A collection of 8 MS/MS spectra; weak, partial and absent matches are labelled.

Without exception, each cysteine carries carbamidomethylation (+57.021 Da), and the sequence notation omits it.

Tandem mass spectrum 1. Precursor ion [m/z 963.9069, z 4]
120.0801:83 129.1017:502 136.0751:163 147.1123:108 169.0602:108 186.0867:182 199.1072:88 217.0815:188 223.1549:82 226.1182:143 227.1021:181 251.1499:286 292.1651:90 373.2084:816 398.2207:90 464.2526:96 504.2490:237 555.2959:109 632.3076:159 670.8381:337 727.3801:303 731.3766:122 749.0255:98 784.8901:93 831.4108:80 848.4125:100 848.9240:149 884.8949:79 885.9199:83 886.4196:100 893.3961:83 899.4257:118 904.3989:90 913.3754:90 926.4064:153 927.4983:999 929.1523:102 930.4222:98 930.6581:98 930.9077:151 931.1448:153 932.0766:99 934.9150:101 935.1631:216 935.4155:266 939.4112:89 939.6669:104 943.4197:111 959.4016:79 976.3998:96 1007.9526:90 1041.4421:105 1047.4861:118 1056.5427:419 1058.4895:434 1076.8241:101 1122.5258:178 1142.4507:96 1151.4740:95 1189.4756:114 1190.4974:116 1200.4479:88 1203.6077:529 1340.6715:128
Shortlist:
- ANTS[Phospho]GDFEKDDDAYKTEDSDDIHFEPVVQMPEK, probability 70%
- ANT[Phospho]SGDFEKDDDAYKTEDSDDIHFEPVVQMPEK, probability 25%
The peaks do not settle the modification site.
Assignments under the best match:
mz,ion
147.1123,y1
373.2084,y3
504.2490,y4
632.3076,y5
731.3766,y6
927.4983,y8
464.2526,y8++
1056.5427,y9
1203.6077,y10
1340.6715,y11
670.8381,y11++
727.3801,y12++
784.8901,y13++
885.9199,y15++
943.4197,y16++
1007.9526,y17++
1058.4895,y18++
1122.5258,y19++
186.0867,b2
1200.4479,b21++
129.1017,y1-H2O
934.9150,y16-NH3++
169.0602,b2-NH3
939.4112,p-H3PO4++++
959.4016,p-H2O++++
199.1072,internal-EP-CO
223.1549,internal-IH-CO
227.1021,internal-EP
251.1499,internal-IH
292.1651,internal-YK
398.2207,internal-IHF
555.2959,internal-PVVQM
120.0801,Imm-F
136.0751,Imm-Y
886.4196,y15++ M+1
939.6669,p-H3PO4++++ M+1

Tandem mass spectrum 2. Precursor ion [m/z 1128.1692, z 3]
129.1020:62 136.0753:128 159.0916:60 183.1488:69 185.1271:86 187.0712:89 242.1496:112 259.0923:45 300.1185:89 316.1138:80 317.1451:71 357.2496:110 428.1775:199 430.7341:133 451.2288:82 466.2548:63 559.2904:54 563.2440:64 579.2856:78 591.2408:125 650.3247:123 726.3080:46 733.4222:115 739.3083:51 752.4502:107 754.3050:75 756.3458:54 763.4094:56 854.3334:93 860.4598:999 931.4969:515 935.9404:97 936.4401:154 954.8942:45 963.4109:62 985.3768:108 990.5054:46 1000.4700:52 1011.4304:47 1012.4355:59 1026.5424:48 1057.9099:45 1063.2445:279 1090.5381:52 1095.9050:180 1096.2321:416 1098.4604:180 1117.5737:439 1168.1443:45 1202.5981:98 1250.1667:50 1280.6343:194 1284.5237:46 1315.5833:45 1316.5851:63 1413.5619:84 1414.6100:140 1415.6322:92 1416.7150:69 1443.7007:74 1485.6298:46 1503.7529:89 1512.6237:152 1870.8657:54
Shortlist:
- LR[Label:13C(6)15N(4)]S[Phospho]YEDMIGEEVPSDQYYWAPLAQHER[Label:13C(6)15N(4)], probability 99%
Mods: a heavy SILAC label on R2, phosphorylation on S3 and a heavy SILAC label on R27 | Chemical formula: C134[13C]12H213N30[15N]8O50PS
Assignments:
mz,ion
185.1271,y1
451.2288,y3
579.2856,y4
650.3247,y5
763.4094,y6
860.4598,y7
430.7341,y7++
931.4969,y8
466.2548,y8++
1117.5737,y9
559.2904,y9++
1280.6343,y10
1443.7007,y11
1870.8657,y15
935.9404,y15++
739.3083,b5
854.3334,b6
985.3768,b7
1098.4604,b8
1284.5237,b10
1413.5619,b11
1512.6237,b12
756.3458,b6-H3PO4
1000.4700,b8-H3PO4
1315.5833,b11-H3PO4
187.0712,internal-GE
259.0923,internal-EE
300.1185,internal-PSD
316.1138,internal-GEE
428.1775,internal-PSDQ
591.2408,internal-PSDQY
754.3050,internal-PSDQYY
136.0753,Imm-Y
159.0916,Imm-W
936.4401,y15++ M+1
1316.5851,b11-H3PO4 M+1

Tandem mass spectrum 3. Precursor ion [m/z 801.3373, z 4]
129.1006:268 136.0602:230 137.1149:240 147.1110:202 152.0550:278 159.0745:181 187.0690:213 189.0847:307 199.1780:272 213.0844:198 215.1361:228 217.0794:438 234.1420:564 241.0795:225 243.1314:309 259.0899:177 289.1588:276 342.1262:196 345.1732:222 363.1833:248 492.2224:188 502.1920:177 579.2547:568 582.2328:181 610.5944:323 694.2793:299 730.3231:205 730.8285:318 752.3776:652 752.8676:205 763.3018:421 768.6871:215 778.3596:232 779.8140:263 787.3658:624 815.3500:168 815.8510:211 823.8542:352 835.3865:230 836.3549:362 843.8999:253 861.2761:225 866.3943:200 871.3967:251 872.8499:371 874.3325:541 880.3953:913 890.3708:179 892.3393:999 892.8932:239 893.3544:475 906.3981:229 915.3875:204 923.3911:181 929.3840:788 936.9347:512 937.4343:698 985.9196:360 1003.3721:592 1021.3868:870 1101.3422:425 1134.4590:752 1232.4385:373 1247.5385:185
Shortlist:
- ADPDHKELDSKS[Phospho]PDEIILEES[Phospho]DSEESK, probability 75%
- ADPDHKELDS[Phospho]KSPDEIILEES[Phospho]DSEESK, probability 20%
The peaks do not settle the modification site.
Assignments under the best match:
mz,ion
147.1110,y1
234.1420,y2
363.1833,y3
492.2224,y4
579.2547,y5
694.2793,y6
861.2761,y7
1232.4385,y10
187.0690,b2
872.8499,b15++
582.2328,b15+++
929.3840,b16++
985.9196,b17++
129.1006,y1-H2O
345.1732,y3-H2O
763.3018,y7-H3PO4
892.3393,y8-H3PO4
1021.3868,y9-H3PO4
1101.3422,y9-H2O
1134.4590,y10-H3PO4
1247.5385,y11-H3PO4
823.8542,b15-H3PO4++
880.3953,b16-H3PO4++
936.9347,b17-H3PO4++
159.0745,a2
189.0847,internal-SE-CO
213.0844,internal-DP
215.1361,internal-EL-CO
217.0794,internal-SE
241.0795,internal-EE-H2O
243.1314,internal-EL
259.0899,internal-EE
342.1262,internal-PDE
893.3544,y8-H3PO4 M+1
937.4343,b17-H3PO4++ M+1

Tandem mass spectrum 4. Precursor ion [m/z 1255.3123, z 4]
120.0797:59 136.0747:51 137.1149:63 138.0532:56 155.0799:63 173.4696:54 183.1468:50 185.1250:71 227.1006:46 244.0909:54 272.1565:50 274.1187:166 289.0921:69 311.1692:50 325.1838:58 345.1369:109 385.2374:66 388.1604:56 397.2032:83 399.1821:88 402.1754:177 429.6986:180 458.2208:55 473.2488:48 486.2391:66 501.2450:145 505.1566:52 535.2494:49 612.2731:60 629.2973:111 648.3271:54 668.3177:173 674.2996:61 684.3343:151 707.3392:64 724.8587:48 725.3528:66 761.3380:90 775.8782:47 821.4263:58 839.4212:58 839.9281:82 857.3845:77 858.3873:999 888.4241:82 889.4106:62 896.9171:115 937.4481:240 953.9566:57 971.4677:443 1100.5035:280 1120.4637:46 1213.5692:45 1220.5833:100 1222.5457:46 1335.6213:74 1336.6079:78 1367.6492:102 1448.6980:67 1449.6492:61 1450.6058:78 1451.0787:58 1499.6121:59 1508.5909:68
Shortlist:
- ICQVQGK[Label:13C(6)15N(2)]DPSVDITQDLVDESEEER[Label:13C(6)15N(4)]FDDMSS[Phospho]PGLELPSCELSR[Label:13C(6)15N(4)], probability 65%
- ICQVQGK[Label:13C(6)15N(2)]DPSVDITQDLVDES[Phospho]EEER[Label:13C(6)15N(4)]FDDMSSPGLELPSCELSR[Label:13C(6)15N(4)], probability 20%
- ICQVQGK[Label:13C(6)15N(2)]DPSVDITQDLVDESEEER[Label:13C(6)15N(4)]FDDMS[Phospho]SPGLELPSCELSR[Label:13C(6)15N(4)], probability 15%
The peaks do not settle the modification site.
Assignments under the best match:
mz,ion
185.1250,y1
272.1565,y2
385.2374,y3
674.2996,y5
761.3380,y6
858.3873,y7
429.6986,y7++
971.4677,y8
486.2391,y8++
1100.5035,y9
1213.5692,y10
1367.6492,y12
684.3343,y12++
274.1187,b2
402.1754,b3
501.2450,b4
629.2973,b5
937.4481,b8
1220.5833,b11
1335.6213,b12
668.3177,b12++
1448.6980,b13
724.8587,b13++
839.4212,b15++
896.9171,b16++
612.2731,b5-NH3
888.4241,b16-NH3++
473.2488,a4
155.0799,internal-PG
244.0909,internal-QD
289.0921,internal-CQ
345.1369,internal-TQD
388.1604,internal-CQV
397.2032,internal-PGLE
399.1821,internal-DPSV
458.2208,internal-DITQ
120.0797,Imm-F
725.3528,b13++ M+1
839.9281,b15++ M+1
1336.6079,b12 M+1

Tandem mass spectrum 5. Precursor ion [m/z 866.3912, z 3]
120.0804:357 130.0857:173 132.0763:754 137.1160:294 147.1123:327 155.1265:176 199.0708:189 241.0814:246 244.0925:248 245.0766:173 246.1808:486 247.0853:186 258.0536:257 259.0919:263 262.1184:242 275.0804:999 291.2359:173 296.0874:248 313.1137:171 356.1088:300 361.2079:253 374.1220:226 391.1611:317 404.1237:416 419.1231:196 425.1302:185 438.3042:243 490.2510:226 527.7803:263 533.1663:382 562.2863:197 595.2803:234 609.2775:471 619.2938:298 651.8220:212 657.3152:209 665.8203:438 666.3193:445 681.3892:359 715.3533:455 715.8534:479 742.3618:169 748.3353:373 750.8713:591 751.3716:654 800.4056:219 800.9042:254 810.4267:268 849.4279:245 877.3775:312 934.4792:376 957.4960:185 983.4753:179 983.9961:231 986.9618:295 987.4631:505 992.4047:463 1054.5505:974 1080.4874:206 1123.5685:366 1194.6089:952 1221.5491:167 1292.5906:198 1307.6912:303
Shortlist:
- NCEEVGLFNELAS[Phospho]PFENEFK[Label:13C(6)15N(2)]K[Label:13C(6)15N(2)], probability 99%
Mods: phosphorylation on S13, a heavy SILAC label on K20 and a heavy SILAC label on K21 | Chemical formula: C99[13C]12H166N23[15N]4O40PS
Assignments:
mz,ion
155.1265,y1
291.2359,y2
438.3042,y3
681.3892,y5
810.4267,y6
957.4960,y7
1054.5505,y8
527.7803,y8++
1221.5491,y9
1292.5906,y10
983.4753,y16++
275.0804,b2
404.1237,b3
533.1663,b4
137.1160,y1-H2O
1123.5685,y9-H3PO4
562.2863,y9-H3PO4++
1194.6089,y10-H3PO4
1307.6912,y11-H3PO4
849.4279,y14-H3PO4++
934.4792,y16-H3PO4++
258.0536,b2-NH3
247.0853,a2
391.1611,internal-FNE
419.1231,internal-CEE
120.0804,Imm-F

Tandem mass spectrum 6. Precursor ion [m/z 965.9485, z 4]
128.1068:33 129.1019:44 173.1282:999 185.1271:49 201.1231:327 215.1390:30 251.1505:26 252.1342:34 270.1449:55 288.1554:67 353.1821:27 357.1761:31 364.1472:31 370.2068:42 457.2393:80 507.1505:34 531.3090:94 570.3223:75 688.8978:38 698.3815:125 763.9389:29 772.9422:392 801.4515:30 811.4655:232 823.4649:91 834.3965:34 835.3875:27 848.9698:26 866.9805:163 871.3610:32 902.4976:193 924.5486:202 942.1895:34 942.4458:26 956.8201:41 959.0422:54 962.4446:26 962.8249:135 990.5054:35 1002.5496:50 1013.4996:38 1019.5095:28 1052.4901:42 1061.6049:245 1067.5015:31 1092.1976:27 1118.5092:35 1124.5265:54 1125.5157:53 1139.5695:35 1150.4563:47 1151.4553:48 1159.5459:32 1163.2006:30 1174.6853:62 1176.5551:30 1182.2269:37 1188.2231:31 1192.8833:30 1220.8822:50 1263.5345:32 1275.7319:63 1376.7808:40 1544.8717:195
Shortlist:
- TVSSDGCST[Phospho]PSR[Label:13C(6)15N(4)]EEGGCSLASTPATTLHLLQLSGQR[Label:13C(6)15N(4)], probability 35%
- TVSSDGCS[Phospho]TPSR[Label:13C(6)15N(4)]EEGGCSLASTPATTLHLLQLSGQR[Label:13C(6)15N(4)], probability 25%
- TVSSDGCSTPS[Phospho]R[Label:13C(6)15N(4)]EEGGCSLASTPATTLHLLQLSGQR[Label:13C(6)15N(4)], probability 20%
- TVSS[Phospho]DGCSTPSR[Label:13C(6)15N(4)]EEGGCSLASTPATTLHLLQLSGQR[Label:13C(6)15N(4)], probability 15%
The peaks do not settle the modification site.
Assignments under the best match:
mz,ion
185.1271,y1
370.2068,y3
457.2393,y4
570.3223,y5
698.3815,y6
811.4655,y7
924.5486,y8
1061.6049,y9
531.3090,y9++
1174.6853,y10
1275.7319,y11
1376.7808,y12
688.8978,y12++
1544.8717,y14
772.9422,y14++
823.4649,y15++
866.9805,y16++
902.4976,y17++
959.0422,y18++
1002.5496,y19++
962.8249,y27+++
1124.5265,y31+++
1220.8822,y34+++
201.1231,b2
288.1554,b3
353.1821,y3-NH3
763.9389,y14-H2O++
270.1449,b3-H2O
357.1761,b4-H2O
173.1282,a2
215.1390,internal-TL
251.1505,internal-LH

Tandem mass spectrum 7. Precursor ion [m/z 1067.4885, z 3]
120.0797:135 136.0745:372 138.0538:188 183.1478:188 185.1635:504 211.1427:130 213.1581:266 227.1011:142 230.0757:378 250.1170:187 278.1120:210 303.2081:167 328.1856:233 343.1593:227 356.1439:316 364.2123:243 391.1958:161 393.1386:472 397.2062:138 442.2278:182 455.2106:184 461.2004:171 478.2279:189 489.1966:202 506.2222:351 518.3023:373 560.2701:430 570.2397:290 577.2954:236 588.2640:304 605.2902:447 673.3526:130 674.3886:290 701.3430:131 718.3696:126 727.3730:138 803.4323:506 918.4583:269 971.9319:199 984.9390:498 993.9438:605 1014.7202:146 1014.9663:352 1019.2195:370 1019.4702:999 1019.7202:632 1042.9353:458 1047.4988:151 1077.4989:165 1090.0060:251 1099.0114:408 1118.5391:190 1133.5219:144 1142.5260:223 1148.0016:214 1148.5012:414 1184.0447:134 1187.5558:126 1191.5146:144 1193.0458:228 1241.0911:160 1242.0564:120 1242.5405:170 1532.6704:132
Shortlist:
- VLDNYLTSPLPEEVDETS[Phospho]AEDEGVSQRK, probability 90%
- VLDNYLTSPLPEEVDET[Phospho]SAEDEGVSQRK, probability 5%
The peaks do not settle the modification site.
Mods: phosphorylation on S18 | Chemical formula: C132H211N34O56P
Assignments under the best match:
mz,ion
303.2081,y2
518.3023,y4
674.3886,y6
803.4323,y7
918.4583,y8
1047.4988,y9
1118.5391,y10
1042.9353,y18++
1148.0016,y20++
1191.5146,y21++
213.1581,b2
328.1856,b3
442.2278,b4
605.2902,b5
718.3696,b6
1187.5558,y11-H3PO4
1532.6704,y14-H3PO4
993.9438,y18-H3PO4++
1099.0114,y20-H3PO4++
1142.5260,y21-H3PO4++
1193.0458,y22-H3PO4++
588.2640,b5-NH3
701.3430,b6-NH3
185.1635,a2
577.2954,a5
183.1478,internal-PL-CO
211.1427,internal-PL
227.1011,internal-PE
230.0757,internal-DN
250.1170,internal-NY-CO
278.1120,internal-NY
343.1593,internal-LDN
356.1439,internal-PEE
391.1958,internal-NYL
393.1386,internal-DNY
455.2106,internal-PEEV
506.2222,internal-LDNY
570.2397,internal-PEEVD
136.0745,Imm-Y
1148.5012,y20++ M+1

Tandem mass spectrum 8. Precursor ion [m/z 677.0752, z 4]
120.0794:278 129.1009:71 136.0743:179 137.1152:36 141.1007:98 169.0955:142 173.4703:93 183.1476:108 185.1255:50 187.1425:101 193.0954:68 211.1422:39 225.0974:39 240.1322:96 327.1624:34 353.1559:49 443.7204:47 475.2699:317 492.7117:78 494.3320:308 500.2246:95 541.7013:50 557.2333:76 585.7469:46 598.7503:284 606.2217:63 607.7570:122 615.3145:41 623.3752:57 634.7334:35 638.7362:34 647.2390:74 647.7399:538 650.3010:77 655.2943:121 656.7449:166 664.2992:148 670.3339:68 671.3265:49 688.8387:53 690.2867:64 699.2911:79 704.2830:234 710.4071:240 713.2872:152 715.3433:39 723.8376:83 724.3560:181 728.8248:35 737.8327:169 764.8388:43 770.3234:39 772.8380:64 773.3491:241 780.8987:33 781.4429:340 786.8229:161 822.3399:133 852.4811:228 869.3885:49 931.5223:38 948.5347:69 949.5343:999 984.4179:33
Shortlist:
- R[Label:13C(6)15N(4)]R[Label:13C(6)15N(4)]GSS[Phospho]GS[Phospho]VDETLFALPAASEPVIR[Label:13C(6)15N(4)], probability 80%
- R[Label:13C(6)15N(4)]R[Label:13C(6)15N(4)]GS[Phospho]SGS[Phospho]VDETLFALPAASEPVIR[Label:13C(6)15N(4)], probability 10%
- R[Label:13C(6)15N(4)]R[Label:13C(6)15N(4)]GS[Phospho]S[Phospho]GSVDETLFALPAASEPVIR[Label:13C(6)15N(4)], probability 10%
The peaks do not settle the modification site.
Assignments under the best match:
mz,ion
185.1255,y1
494.3320,y4
623.3752,y5
710.4071,y6
781.4429,y7
852.4811,y8
949.5343,y9
475.2699,y9++
541.7013,b9++
606.2217,b10++
656.7449,b11++
713.2872,b12++
786.8229,b13++
822.3399,b14++
931.5223,y9-H2O
869.3885,b8-H3PO4
984.4179,b9-H3PO4
492.7117,b9-H3PO4++
557.2333,b10-H3PO4++
607.7570,b11-H3PO4++
647.7399,b11-H2O++
664.2992,b12-H3PO4++
704.2830,b12-H2O++
737.8327,b13-H3PO4++
773.3491,b14-H3PO4++
141.1007,internal-PA-CO
169.0955,internal-PA
183.1476,internal-LP-CO
211.1422,internal-LP
240.1322,internal-PAA
327.1624,internal-PAAS
120.0794,Imm-F

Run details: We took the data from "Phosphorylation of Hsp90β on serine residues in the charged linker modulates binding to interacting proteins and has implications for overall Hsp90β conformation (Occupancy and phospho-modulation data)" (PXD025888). The sample was prepared from Homo sapiens. Measured on Orbitrap Fusion.